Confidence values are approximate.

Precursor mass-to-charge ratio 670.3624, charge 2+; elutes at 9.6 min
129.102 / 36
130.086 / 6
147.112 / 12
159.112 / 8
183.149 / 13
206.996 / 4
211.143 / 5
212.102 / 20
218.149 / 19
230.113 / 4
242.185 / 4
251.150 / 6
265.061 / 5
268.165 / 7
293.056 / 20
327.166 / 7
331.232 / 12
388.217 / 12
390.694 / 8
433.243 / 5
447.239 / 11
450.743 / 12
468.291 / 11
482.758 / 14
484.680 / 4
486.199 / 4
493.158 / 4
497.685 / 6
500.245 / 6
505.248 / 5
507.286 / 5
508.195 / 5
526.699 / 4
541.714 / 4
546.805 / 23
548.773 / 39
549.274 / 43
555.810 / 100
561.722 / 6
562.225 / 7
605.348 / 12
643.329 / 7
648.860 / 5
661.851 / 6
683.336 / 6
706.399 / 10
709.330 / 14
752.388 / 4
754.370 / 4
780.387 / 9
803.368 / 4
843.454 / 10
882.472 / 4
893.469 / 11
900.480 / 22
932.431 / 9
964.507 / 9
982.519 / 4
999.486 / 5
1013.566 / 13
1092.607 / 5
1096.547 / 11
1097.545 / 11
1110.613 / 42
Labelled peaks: 129.102 y1-H2O; 130.086 y1-NH3; 147.112 y1; 183.149 internal PL-CO; 211.143 internal PL; 212.102 b2-H2O; 218.149 y2; 230.113 b2; 251.150 internal HL; 268.165 internal PLG; 327.166 b3; 331.232 y3; 450.743 y8²⁺; 468.291 y4; 505.248 b9²⁺; 507.286 y9²⁺; 546.805 y10-H2O²⁺; 555.810 y10²⁺; 605.348 y5; 643.329 internal PLGHTH; 661.851 precursor-NH3²⁺; 706.399 y6; 843.454 y7; 882.472 y8-H2O; 900.480 y8; 1013.566 y9; 1092.607 y10-H2O; 1110.613 y10
Best hit: [Carbamyl]-SVPLGHTHHLAK - firm, 99%
Modifications: carbamylation on the N-terminus | Molecular formula: C59H94N20O16 | Theoretical neutral mass: 1338.7157 Da | Mass error: -4.0 ppm | From protein: Importin-4 (IPO4, Q8TEX9) | Residues: 446-457 | Organism: Homo sapiens | Observed mass: 1338.710 Da

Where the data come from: Sample: Homo sapiens. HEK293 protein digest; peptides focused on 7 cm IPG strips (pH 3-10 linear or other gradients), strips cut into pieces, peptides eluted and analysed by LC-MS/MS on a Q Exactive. Conditions of this sample: run type: fraction series; strain: HEK293; material: cells; dose: 1 mg peptide; fraction: 06. Digestion protease: trypsin. These are HCD spectra.